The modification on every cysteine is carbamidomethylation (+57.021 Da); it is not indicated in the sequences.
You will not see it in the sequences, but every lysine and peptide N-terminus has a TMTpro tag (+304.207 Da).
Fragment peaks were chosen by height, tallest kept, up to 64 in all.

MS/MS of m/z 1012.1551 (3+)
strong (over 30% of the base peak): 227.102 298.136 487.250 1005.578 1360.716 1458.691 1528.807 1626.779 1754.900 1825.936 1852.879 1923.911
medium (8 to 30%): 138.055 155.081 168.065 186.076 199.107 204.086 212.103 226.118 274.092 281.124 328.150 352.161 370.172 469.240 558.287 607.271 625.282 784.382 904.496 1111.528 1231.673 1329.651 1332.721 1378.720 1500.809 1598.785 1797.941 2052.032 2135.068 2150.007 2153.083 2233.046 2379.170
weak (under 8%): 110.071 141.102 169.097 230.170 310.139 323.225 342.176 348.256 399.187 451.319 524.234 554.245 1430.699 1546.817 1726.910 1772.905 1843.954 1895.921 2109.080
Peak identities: 487.250 (y6), 558.287 (y7 +A), 784.382 (y9 +PE), 1111.528 (y12 +PET), 1329.651 (b8), 1458.691 (b9 +E), 1626.779 (b11 +PA), 1852.879 (b13 +PE), 1923.911 (b14 +A), 2150.007 (b16 +PE), 469.240 (y6-H2O), 1005.578 (b6-H3PO4), 1231.673 (b8-H3PO4), 1360.716 (b9-H3PO4), 1528.807 (b11-H3PO4), 1754.900 (b13-H3PO4), 1825.936 (b14-H3PO4), 2052.032 (b16-H3PO4), 2153.083 (b17-H3PO4), 2233.046 (b17-H2O), 2379.170 (b19-H3PO4), 1430.699 (a9), 1598.785 (a11), 1895.921 (a14), 141.102 (int(PA-CO)), 155.081 (int(PG)), 169.097 (int(PA)), 199.107 (int(TP)), 212.103 (int(PGG)), 226.118 (int(APG)), 227.102 (int(PE)), 310.139 (int(PET-H2O)), 328.150 (int(PET)), 370.172 (int(PGGSA)), 399.187 (int(APET)), 524.234 (int(PEEPA)), 554.245 (int(PETPE)), 625.282 (int(PEAPET))
Likeliest peptide: FQSRLS[+79.9663]PEEPAPEAPETPEAPGGSAV
ID confidence: 0.85
Other candidates: anything else - 0.15
Modified residues: phosphorylation on S6 | Calculated monoisotopic mass: 3033.4293 Da | Bonds covered: 9 of 25 | Species: Rattus norvegicus | Neutral mass: 3033.443 Da

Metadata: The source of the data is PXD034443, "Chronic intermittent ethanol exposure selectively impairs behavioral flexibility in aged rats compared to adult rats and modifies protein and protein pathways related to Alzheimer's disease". The sample was sourced from Rattus norvegicus. Sample conditions: material: hippocampus; time: aged (70 weeks old at start); extract: phosphopeptide enrichment; tmt mix: ethanol gavage and water gavage rats; fraction: 4. The proteins were cleaved with trypsin. Instrument = Q Exactive HF.